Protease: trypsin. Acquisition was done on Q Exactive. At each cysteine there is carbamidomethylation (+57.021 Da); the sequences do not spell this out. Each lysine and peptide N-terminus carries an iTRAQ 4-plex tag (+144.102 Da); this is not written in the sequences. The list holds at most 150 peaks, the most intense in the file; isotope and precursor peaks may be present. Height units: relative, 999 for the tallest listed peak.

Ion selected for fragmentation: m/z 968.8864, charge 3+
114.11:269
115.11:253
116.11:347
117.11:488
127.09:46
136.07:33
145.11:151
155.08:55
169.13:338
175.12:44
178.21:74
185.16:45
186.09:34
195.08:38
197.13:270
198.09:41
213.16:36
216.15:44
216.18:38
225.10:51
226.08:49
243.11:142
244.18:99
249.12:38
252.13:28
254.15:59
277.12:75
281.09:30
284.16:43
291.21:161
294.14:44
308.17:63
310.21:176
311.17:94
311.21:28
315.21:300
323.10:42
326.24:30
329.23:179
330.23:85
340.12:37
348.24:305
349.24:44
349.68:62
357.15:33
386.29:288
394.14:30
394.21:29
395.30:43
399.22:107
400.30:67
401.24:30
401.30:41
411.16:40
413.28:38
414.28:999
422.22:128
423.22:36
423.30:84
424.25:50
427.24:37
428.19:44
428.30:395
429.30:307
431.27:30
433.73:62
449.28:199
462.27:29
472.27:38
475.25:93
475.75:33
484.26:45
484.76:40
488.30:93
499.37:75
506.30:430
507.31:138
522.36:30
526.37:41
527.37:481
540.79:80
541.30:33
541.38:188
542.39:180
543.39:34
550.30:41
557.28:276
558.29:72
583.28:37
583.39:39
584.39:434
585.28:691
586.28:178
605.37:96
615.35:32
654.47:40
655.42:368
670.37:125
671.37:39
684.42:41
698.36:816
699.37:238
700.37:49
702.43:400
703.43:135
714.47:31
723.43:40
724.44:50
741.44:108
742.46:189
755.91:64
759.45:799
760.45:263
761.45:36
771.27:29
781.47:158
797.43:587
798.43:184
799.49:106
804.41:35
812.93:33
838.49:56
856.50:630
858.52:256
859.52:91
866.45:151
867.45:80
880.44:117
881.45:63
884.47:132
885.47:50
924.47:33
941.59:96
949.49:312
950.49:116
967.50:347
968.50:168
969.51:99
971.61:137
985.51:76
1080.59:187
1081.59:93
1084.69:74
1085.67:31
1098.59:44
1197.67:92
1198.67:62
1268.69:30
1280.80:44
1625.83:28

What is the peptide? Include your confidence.
  YNYLVSTLVANQNPVLLVGPVGTGK | 0.99

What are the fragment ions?
114.11  tag reporter
115.11  tag reporter
116.11  tag reporter
117.11  tag reporter
127.09  internal GP-CO
136.07  immonium Y
145.11  intact tag
155.08  internal GP
169.13  internal PV-CO
185.16  internal LV-CO
186.09  internal AN
197.13  internal PV
213.16  internal LV
243.11  internal NQ
254.15  internal VGP
291.21  y1
308.17  b1
310.21  internal PVL
311.17  internal NPV
311.21  internal PVL M+1
326.24  internal VLL
348.24  y2
349.24  y2 M+1
357.15  internal NQN
401.24  internal LVST
422.22  b2
423.22  b2 M+1
423.30  internal PVLL
424.25  internal NPVL
428.19  internal ANQN
431.27  y3-H2O
449.28  y3
488.30  y4-H2O
506.30  y4
507.31  y4 M+1
522.36  internal PVLLV
557.28  a3
558.29  a3 M+1
585.28  b3
586.28  b3 M+1
605.37  y5
670.37  a4
671.37  a4 M+1
684.42  y6-H2O
698.36  b4
699.37  b4 M+1
700.37  b4 M+2
702.43  y6
703.43  y6 M+1
741.44  y7-H2O
759.45  y7
760.45  y7 M+1
761.45  y7 M+2
797.43  b5
798.43  b5 M+1
858.52  y8
859.52  y8 M+1
866.45  b6-H2O
867.45  b6-H2O M+1
884.47  b6
885.47  b6 M+1
971.61  y9
985.51  b7
1080.59  b8-H2O
1081.59  b8-H2O M+1
1084.69  y10
1098.59  b8
1197.67  b9
1198.67  b9 M+1
1268.69  b10
1280.80  y12